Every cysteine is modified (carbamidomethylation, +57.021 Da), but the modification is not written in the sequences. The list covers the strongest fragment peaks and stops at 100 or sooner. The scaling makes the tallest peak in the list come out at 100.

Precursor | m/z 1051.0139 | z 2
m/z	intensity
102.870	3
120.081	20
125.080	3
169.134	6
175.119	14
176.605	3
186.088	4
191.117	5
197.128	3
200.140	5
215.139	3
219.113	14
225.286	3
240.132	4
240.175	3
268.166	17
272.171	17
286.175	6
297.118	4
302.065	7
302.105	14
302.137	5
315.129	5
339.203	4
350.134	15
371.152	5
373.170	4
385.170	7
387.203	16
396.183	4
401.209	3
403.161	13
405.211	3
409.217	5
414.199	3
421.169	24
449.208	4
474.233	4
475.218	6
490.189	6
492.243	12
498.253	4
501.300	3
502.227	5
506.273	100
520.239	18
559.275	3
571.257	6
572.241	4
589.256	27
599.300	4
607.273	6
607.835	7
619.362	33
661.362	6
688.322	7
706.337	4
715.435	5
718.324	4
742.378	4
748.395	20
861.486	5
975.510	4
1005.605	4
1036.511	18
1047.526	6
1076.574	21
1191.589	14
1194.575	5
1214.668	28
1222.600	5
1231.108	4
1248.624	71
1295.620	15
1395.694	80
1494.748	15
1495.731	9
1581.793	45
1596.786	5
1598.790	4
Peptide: AFSDVSVFGDTNLELPSFR
How sure: 0.99
Alternatives: n/a
Mods: none; Chemical formula: C95H141N23O31; Mass error: -1.5 ppm; Cleavages seen: 15 of 18; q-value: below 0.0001; Residues whose order the peaks leave open: A1-F2, S3-D4, S17-F18
What each peak is:
imm. F	120.081
y1	175.119
a2	191.117
b2	219.113
VSV-18 internal	268.166
VSV internal	286.175
SDV internal	302.137
FSD internal	350.134
b4-18	403.161
y3	409.217
b4	421.169
a5	492.243
b5-18	502.227
y4	506.273
b5	520.239
b6-18	589.256
b6	607.273
y5	619.362
b7-18	688.322
b7	706.337
y6	748.395
y7	861.486
y8	975.510
y9	1076.574
y10	1191.589
y11	1248.624
y12	1395.694
y13	1494.748
y14	1581.793

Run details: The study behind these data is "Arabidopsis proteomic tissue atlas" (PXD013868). Sample species: Arabidopsis thaliana. Conditions of this sample: strain: Columbia-0; genotype: wild type. The digesting enzyme was trypsin. Fragmentation by HCD; spectra measured on Q Exactive HF.